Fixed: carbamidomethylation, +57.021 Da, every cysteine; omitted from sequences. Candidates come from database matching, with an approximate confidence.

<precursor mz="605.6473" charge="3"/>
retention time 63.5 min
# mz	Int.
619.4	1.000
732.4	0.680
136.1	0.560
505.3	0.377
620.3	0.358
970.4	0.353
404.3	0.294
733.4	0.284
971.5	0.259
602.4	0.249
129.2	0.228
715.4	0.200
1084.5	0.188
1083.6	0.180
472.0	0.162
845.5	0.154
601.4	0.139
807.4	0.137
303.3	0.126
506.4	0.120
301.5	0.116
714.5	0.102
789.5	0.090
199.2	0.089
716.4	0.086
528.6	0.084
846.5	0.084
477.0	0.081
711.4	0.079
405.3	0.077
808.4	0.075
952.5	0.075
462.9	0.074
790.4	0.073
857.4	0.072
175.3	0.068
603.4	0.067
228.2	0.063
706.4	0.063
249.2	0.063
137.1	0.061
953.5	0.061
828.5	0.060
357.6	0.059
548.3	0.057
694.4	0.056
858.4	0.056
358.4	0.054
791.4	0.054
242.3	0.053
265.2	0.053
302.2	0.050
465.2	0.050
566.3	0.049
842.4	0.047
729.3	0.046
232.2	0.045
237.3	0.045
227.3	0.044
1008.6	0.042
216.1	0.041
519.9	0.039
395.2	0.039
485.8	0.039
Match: IKN[+0.9840]GEYTYIINTTAGR, probability 95%
PTMs: deamidation on N3
Elemental formula: C80H127N21O27
Theoretical neutral mass: 1813.9210 Da
Mass error: -0.5 ppm
Bond coverage: 9 of 15
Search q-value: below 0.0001
Precursor neutral mass: 1813.920 Da
Residues whose order the peaks leave open: I1-K2, N3-T7
Annotation: 619.4 = y6, 732.4 = y7, 136.1 = imm(Y), 505.3 = y5, 620.3 = y6 13C, 970.4 = b8, 404.3 = y4 or b7++, 733.4 = y7 13C, 971.5 = b8 13C, 602.4 = y6-NH3, 715.4 = y7-NH3, 1083.6 = b9, 845.5 = y8, 601.4 = y6-H2O, 807.4 = b7, 303.3 = y3, 506.4 = y5 13C, 714.5 = y7-H2O, 789.5 = b7-H2O, 716.4 = y7-NH3 13C, 846.5 = y8 13C, 477.0 = b8-H2O++, 808.4 = b7 13C, 952.5 = b8-H2O, 175.3 = y1, 603.4 = y6-NH3 13C, 828.5 = y8-NH3, 242.3 = b2, 232.2 = y2, 1008.6 = y9, 485.8 = b8++

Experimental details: enzyme=trypsin. The instrument used was Orbitrap Fusion Lumos. Fragment tolerance: 0.5 m/z.